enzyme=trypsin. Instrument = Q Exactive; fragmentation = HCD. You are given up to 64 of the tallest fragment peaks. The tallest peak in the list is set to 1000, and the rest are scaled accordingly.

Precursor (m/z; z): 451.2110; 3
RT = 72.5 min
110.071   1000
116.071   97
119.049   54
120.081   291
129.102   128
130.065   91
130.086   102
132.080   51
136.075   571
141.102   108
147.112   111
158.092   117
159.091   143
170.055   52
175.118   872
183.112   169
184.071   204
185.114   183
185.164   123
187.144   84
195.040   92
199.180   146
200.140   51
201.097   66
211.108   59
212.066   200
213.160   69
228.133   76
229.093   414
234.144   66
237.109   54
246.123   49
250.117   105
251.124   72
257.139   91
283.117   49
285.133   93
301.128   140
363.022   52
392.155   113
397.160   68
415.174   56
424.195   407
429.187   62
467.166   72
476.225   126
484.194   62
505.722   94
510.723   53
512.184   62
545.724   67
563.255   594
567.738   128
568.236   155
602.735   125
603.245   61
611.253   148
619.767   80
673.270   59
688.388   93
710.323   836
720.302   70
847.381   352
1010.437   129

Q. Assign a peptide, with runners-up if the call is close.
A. INNYHFSWDR
Estimated probability: 99%

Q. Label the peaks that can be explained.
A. 110.071 is H immonium, 175.118 is y1, 710.323 is y5, 563.255 is y4, 136.075 is Y immonium, 229.093 is internal NN, 424.195 is y6++, 847.381 is y6, 120.081 is F immonium, 611.253 is y9-NH3++, 159.091 is W immonium, 301.128 is internal YH, 1010.437 is y7, 476.225 is y3, 158.092 is y1-NH3, 392.155 is internal NNY, 505.722 is y7++, 285.133 is internal HF, 257.139 is internal HF-CO, 619.767 is y9++, 228.133 is b2, 201.097 is internal NN-CO, 211.108 is b2-NH3, 415.174 is internal NYH, 200.140 is a2

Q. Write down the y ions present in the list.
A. y1, y3, y4, y5, y6, y7 and y9.

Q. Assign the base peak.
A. mz=110.071; ion=H immonium; description=the immonium ion of histidine